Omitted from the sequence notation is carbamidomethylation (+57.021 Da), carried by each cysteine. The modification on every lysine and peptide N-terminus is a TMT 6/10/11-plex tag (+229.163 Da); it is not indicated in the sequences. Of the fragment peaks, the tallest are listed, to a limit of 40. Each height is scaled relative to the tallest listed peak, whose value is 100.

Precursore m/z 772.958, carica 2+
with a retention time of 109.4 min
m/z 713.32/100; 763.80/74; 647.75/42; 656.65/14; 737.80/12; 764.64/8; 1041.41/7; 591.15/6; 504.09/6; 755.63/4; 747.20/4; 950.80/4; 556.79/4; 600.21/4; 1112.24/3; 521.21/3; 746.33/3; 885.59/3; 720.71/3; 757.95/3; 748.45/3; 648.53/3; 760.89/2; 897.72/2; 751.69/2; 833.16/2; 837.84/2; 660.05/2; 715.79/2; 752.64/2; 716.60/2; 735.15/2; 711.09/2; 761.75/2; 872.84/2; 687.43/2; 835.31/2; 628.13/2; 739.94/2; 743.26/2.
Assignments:
- y5+, 504.09
- a4+, 600.21
- b5+, 743.26
- precursor-H2O++, 763.80
- b9+, 1041.41
Best hit: TALLDAAGVASLLT [60%]

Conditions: The sample analysed here came from Mus musculus. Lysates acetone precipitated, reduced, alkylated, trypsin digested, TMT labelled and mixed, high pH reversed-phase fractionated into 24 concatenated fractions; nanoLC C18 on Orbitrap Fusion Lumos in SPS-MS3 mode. The peptides come from proteins digested with trypsin. Tandem mass spectra were obtained by CID. Fragment tolerance: 0.5 m/z.